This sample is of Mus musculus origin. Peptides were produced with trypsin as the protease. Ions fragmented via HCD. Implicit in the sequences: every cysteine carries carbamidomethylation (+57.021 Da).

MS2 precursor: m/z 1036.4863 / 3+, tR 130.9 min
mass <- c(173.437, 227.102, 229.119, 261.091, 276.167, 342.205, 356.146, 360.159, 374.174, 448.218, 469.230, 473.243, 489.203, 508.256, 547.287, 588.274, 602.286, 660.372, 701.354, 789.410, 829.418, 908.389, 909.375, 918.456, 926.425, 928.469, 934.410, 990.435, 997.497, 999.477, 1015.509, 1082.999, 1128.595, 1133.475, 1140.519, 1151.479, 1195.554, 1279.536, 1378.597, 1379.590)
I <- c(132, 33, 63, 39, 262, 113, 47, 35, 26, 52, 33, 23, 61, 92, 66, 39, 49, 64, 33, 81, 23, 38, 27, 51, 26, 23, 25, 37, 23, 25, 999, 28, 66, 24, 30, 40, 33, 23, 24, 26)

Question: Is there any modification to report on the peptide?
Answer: No reportable modification.

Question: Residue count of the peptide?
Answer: 27 residues long.

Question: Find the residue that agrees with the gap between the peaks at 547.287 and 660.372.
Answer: The interval measures 113.085 and matches leucine or isoleucine (L/I), residue mass 113.084.

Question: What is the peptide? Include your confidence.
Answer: LDLMEVQNPVTHDDENEIPEEIVGDTR (very strong, 99%)

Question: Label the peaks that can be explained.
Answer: int PE 227.102, b2 229.119, int ME 261.091, y2 276.167, b3 342.205, int PEE 356.146, int DLM 360.159, y3-17 374.174, y4 448.218, int EIPE 469.230, b4 473.243, int DLME 489.203, y9^2 508.256, y5 547.287, b5 602.286, y6 660.372, b6 701.354, y7 789.410, b7 829.418, y8 918.456, b8-17 926.425, y16^2 934.410, b17^2 990.435, y9-18 997.497, y9 1015.509, y19^2 1082.999, y10 1128.595, y21-17^2 1195.554

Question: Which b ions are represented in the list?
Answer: b2, b3, b4, b5, b6, b7 and b17.

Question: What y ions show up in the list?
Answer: y2, y4, y5, y6, y7, y8, y9, y10, y16 and y19.